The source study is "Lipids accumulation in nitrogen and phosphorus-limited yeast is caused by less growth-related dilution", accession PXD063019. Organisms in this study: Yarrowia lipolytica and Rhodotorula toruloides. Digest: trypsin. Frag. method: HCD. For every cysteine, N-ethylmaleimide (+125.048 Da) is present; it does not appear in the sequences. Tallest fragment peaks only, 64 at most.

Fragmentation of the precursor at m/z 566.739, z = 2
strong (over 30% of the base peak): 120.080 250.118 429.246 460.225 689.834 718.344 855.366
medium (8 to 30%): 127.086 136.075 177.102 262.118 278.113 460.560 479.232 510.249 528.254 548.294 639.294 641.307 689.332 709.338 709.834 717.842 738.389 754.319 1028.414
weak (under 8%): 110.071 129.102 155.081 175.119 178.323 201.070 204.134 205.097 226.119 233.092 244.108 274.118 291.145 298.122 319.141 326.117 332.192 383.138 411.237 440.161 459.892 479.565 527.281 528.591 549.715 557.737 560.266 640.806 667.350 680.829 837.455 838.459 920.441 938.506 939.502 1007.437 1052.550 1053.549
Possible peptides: {"NYTDEGMFR": 0.99}
Elemental formula: C48H69N13O17S
Monoisotopic mass: 1131.4655 Da
Cleavages seen: 5 of 8
Protein: BY PROTMAP: gi|472580437|gb|EMS18237.1| delta-12 fatty acid desaturase [Rhodosporidium toruloides NP11] gi|647395144|emb|CDR36347.1| RHTO0S02e00760g1_1 [Rhodosporidium toruloides] (FGENESH: predicted gene_1.422, A0A0K3CBP2)
Organism: Rhodotorula toruloides
Peptide ends: one end was not made by the enzyme
Identified fragments: 120.080 is F immonium, 855.366 is y7, 250.118 is a2, 754.319 is y6, 136.075 is Y immonium, 639.294 is y5, 510.249 is y4, 278.113 is b2, 557.737 is precursor-H2O^2, 175.119 is y1